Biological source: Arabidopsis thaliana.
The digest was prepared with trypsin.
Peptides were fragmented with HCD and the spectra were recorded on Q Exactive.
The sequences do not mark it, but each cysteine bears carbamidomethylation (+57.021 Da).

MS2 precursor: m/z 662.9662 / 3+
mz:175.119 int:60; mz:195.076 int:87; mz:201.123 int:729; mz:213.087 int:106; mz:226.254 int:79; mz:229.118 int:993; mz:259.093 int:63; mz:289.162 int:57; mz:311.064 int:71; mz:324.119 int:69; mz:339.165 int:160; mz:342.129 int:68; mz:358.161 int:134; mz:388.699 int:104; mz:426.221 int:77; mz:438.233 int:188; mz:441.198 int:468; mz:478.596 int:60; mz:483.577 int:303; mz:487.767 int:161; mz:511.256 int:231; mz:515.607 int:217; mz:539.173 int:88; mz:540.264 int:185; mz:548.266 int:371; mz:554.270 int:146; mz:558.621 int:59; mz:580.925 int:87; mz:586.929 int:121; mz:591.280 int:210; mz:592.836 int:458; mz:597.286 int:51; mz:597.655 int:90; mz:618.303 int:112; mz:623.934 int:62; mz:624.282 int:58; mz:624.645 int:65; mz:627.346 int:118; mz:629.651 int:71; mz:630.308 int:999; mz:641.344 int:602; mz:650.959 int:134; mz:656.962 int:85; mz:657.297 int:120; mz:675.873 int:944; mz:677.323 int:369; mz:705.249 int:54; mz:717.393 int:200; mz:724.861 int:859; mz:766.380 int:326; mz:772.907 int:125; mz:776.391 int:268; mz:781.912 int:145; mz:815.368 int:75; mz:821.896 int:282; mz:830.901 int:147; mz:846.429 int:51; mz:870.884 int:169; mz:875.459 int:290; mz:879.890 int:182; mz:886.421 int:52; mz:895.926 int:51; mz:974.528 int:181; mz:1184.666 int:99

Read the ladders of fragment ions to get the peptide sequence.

Converting the precursor at m/z 662.9662 (3+) to neutral mass gives 1985.877 Da.

y-ion series, C-terminus onward, starting at 19.018 (water plus a proton):
y1 175.119: +156.101 = R
y2 289.162: +114.043 = N
y3 426.221: +137.059 = H
y4 540.264: +114.043 = N
y5 677.323: +137.059 = H
y6 776.391: +99.068 = V
y7 875.459: +99.068 = V
y8 974.528: +99.069 = V
y10 1184.666: +210.138 = perhaps L/I + P (order unknown)
Interval from the last y ion to the full peptide (MH+): 802.22 = a gap of unknown composition

Starting from a proton (1.007), the b series reads from the N-terminus:
b2 229.118: +228.111 = perhaps D + L/I, or E + V, or M + P (order unknown)
b3 358.161: +129.043 = E
b4 539.173: +181.012 = T(+79.97)

b 539.173 plus y 1184.666 differs from the neutral mass plus two protons by 264.05 = a gap of unknown composition

Sequence with mass gaps: <gap 228.111>ET[+79.9663]<gap 264.05><gap 210.138>VVVHNHNR.

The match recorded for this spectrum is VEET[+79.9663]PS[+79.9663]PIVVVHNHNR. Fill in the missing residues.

VE accounts for the 228.111 gap (calc. 228.111).
PS[+79.9663] accounts for the 264.05 gap (calc. 264.051).
PI accounts for the 210.138 gap (calc. 210.137).
Its calculated mass is 1985.876 Da, and the precursor gives 1985.877.

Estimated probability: 99%
Matched peaks: 175.119: y1, 289.162: y2, 426.221: y3, 540.264: y4, 677.323: y5, 339.165: y5^2+, 776.391: y6, 388.699: y6^2+, 875.459: y7, 438.233: y7^2+, 974.528: y8, 487.767: y8^2+, 1184.666: y10, 592.836: y10^2+, 724.861: y12^2+, 815.368: y13^2+, 879.890: y14^2+, 586.929: y14^3+, 229.118: b2, 358.161: b3, 539.173: b4, 627.346: y11-H3PO4^2+, 675.873: y12-H3PO4^2+, 766.380: y13-H3PO4^2+, 830.901: y14-H3PO4^2+, 870.884: y14-H2O^2+, 441.198: b4-H3PO4, 705.249: b6-H3PO4, 201.123: a2, 630.308: precursor-H3PO4^3+, 656.962: precursor-H2O^3+, 657.297: precursor-NH3^3+, 259.093: int(EE), 311.064: int(ET[+79.9663])